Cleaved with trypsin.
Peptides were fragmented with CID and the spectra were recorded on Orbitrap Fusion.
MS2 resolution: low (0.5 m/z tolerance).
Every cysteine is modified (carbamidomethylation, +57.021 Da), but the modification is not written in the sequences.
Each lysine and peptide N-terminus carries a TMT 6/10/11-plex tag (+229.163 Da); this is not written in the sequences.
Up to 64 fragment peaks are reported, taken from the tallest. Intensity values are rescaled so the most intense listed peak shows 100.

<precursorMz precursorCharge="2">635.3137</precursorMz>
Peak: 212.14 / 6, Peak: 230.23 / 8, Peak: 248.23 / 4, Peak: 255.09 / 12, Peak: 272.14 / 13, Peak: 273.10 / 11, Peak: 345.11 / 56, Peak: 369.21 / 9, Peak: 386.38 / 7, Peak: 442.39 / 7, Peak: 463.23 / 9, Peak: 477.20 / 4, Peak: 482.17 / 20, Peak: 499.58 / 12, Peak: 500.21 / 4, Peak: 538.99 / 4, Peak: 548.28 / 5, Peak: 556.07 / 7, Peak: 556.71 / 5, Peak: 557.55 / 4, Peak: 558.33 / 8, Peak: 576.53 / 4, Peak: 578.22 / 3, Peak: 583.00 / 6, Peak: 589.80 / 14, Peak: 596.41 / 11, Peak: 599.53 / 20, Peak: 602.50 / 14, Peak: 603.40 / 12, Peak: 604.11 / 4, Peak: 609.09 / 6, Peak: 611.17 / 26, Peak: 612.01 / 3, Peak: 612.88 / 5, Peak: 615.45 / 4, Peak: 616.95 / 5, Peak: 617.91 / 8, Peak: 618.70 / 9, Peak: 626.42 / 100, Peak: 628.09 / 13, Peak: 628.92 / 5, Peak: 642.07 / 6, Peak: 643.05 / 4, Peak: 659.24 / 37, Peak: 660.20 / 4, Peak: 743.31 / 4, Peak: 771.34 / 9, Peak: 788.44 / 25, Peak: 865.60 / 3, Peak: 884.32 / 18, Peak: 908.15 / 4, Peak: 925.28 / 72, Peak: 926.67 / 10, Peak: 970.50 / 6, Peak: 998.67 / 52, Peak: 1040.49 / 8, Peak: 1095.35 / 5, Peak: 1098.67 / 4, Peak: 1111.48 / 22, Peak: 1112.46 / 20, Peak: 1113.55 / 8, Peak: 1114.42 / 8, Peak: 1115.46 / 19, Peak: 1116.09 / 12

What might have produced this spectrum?
* DHECLNPR, probability 99%

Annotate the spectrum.
626.42 is prec-H2O++; 925.28 is y7; 345.11 is b1; 659.24 is y5; 611.17 is b3; 788.44 is y6; 482.17 is b2; 884.32 is b5; 272.14 is y2; 255.09 is y2-NH3; 369.21 is y3-NH3; 463.23 is y7++; 771.34 is b4; 1095.35 is b7; 660.20 is y5 iso1; 743.31 is a4; 612.01 is b3 iso1

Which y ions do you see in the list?
y2, y5, y6 and y7.